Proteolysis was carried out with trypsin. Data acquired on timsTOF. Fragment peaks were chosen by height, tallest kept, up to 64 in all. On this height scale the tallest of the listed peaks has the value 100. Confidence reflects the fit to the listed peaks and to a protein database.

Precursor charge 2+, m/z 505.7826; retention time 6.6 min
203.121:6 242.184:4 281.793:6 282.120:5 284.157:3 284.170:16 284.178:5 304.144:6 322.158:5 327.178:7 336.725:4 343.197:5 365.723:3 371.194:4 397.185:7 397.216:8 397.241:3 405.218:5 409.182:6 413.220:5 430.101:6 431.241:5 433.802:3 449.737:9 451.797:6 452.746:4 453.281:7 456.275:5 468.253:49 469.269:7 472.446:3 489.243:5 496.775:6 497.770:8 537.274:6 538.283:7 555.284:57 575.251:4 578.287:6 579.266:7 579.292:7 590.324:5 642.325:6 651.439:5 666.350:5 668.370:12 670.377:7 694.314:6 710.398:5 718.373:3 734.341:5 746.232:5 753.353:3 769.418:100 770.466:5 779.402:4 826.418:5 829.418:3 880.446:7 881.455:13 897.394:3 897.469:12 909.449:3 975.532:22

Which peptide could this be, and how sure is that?
LQTLSPSHK
Confidence in the match: confident, 99%
Runners-up: n/a

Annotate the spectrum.
769.418 -> y7, 555.284 -> y5, 468.253 -> y4, 284.170 -> y2, 668.370 -> y6, 897.469 -> y8, 880.446 -> y8-NH3, 409.182 -> internal-SPSH, 496.775 -> precursor-H2O++, 537.274 -> y5-H2O, 456.275 -> b4, 343.197 -> b3

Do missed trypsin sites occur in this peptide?
Zero.

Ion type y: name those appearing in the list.
y2, y4, y5, y6, y7 and y8.

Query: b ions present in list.
b3 and b4.